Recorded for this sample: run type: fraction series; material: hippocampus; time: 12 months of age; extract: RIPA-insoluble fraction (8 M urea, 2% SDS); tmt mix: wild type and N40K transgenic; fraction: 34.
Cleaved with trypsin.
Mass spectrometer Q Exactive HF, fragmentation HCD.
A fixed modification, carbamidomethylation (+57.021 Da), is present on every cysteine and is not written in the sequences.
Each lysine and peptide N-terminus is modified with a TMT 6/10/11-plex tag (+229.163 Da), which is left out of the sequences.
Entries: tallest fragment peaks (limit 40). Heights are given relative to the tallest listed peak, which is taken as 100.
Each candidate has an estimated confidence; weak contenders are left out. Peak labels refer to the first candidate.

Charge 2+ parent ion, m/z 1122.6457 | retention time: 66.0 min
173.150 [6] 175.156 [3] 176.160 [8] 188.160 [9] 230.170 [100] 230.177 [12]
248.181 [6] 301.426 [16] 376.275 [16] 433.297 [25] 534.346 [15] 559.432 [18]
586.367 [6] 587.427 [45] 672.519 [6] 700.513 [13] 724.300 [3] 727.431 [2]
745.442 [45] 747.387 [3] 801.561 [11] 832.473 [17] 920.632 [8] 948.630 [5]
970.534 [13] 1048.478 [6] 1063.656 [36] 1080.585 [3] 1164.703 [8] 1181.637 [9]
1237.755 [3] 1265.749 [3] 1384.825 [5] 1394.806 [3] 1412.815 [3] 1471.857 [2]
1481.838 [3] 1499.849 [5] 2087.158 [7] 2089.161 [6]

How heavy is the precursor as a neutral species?
Take the m/z, subtract 1.00728, multiply what remains by 2, and you get 2243.277 Da.

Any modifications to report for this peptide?
The answer is no.

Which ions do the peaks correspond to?
y1 at 376.275 | y2 at 433.297 | y3 at 534.346 | y5 at 745.442 | y6 at 832.473 | y8 at 1080.585 | y9 at 1181.637 | b1 at 587.427 | b2 at 700.513 | b3 at 801.561 | b4 at 948.630 | b5 at 1063.656 | b6 at 1164.703 | b7 at 1265.749 | b8 at 1412.815 | b9 at 1499.849 | y5-H2O at 727.431 | b8-H2O at 1394.806 | b9-H2O at 1481.838 | a1 at 559.432 | a2 at 672.519 | a4 at 920.632 | a7 at 1237.755 | a8 at 1384.825 | a9 at 1471.857 | intact tag at 230.170

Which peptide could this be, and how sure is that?
* KLTFDTTFSPNTGK: 99%

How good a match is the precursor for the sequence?
theoretical_mz=1122.6458; error=-0.1 ppm.

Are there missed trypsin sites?
Missed cleavages: 1; C-terminal to K1.

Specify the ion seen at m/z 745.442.
The peak at m/z 745.442 comes from y5, that is, the last 5 residues (PNTGK), charge 1+.